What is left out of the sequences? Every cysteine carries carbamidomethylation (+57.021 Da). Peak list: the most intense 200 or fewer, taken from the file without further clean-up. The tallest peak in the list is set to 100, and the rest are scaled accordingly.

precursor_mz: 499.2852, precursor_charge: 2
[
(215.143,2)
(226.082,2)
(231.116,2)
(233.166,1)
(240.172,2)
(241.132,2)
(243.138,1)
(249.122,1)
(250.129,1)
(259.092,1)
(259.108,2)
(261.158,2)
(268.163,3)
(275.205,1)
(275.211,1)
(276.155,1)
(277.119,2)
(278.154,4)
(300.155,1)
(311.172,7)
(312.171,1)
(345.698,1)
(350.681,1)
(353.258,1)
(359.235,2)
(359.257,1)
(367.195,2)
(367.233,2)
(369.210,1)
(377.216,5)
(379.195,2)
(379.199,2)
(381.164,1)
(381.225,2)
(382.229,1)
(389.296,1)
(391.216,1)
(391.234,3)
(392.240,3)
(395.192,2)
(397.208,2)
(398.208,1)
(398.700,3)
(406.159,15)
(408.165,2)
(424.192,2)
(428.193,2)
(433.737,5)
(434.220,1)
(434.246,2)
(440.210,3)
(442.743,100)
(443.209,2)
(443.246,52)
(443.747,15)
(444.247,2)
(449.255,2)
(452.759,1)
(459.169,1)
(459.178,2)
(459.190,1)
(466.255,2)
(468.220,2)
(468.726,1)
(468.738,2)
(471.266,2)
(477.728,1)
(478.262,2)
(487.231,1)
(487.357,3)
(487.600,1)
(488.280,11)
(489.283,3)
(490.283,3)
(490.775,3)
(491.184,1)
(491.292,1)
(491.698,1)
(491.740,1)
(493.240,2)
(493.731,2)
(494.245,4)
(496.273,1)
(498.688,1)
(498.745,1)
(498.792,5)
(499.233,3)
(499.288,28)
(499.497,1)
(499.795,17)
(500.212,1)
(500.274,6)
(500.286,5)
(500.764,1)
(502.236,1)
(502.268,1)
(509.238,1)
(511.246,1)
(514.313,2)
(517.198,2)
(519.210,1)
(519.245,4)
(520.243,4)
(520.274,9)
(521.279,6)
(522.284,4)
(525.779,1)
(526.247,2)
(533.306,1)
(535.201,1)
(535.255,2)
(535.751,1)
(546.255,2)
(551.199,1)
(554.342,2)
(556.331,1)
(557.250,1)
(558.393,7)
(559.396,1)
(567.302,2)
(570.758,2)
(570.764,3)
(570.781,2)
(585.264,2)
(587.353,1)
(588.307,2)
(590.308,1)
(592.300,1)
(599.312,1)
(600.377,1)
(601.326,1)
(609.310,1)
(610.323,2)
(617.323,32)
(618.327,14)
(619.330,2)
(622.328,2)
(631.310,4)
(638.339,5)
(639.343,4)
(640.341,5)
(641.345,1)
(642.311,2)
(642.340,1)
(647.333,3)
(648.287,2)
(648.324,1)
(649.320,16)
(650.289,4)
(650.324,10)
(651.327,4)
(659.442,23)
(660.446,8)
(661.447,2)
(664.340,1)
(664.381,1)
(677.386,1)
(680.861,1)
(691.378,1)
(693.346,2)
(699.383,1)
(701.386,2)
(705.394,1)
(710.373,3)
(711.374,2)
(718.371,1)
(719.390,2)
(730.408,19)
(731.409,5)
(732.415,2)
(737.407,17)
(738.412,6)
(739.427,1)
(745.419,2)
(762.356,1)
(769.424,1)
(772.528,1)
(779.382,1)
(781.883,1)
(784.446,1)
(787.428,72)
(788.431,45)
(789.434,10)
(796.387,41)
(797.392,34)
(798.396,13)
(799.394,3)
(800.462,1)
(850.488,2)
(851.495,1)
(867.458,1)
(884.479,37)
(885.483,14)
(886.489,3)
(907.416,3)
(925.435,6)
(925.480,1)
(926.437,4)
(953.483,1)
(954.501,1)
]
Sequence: IPGIEEAIR
Certainty: firm
Competing matches: none
Chemical formula: C44H76N12O14
Matched intensity: 49%
Order not fixed by the main ion series: I8-R9
Peak labels:
- 359.235: y3
- 488.280: y4
- 617.323: y5
- 730.408: y6
- 787.428: y7
- 884.479: y8
- 442.743: y8++
- 268.163: b3
- 710.373: b7
- 599.312: y5-H2O
- 300.155: y5-H2O++
- 769.424: y7-H2O
- 867.458: y8-NH3
- 433.737: y8-H2O++
- 240.172: a3
- 490.283: prec-H2O++
- 490.775: prec-NH3++
- 499.288: prec++
- 259.092: EE internal
- 397.208: PGIE internal
- 443.209: IEEA internal
- 526.247: PGIEE internal
- 443.246: y8++ isotope
- 443.747: y8++ 2nd isotope
- 444.247: y8++ 3rd isotope
- 489.283: y4 isotope
- 618.327: y5 isotope
- 619.330: y5 2nd isotope
- 711.374: b7 isotope
- 731.409: y6 isotope
- 732.415: y6 2nd isotope
- 788.431: y7 isotope
- 789.434: y7 2nd isotope
- 885.483: y8 isotope
- 886.489: y8 2nd isotope
Likely co-fragmented peptide: FLVAWHPK/2 at m/z 499.28, with b2 261.158, y3 381.225, y4 567.302, y5 638.339, y6 737.407, y7 850.488

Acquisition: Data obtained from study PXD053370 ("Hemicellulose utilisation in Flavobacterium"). The sample under study is from Flavobacterium sp. F52. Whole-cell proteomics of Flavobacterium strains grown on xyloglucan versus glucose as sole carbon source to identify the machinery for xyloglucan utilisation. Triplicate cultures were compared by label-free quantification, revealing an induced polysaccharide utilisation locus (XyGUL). Experimental condition: material: whole cells; medium: minimal A medium with glucose. The sample was digested using trypsin. Measurements were performed with Orbitrap Fusion as the instrument.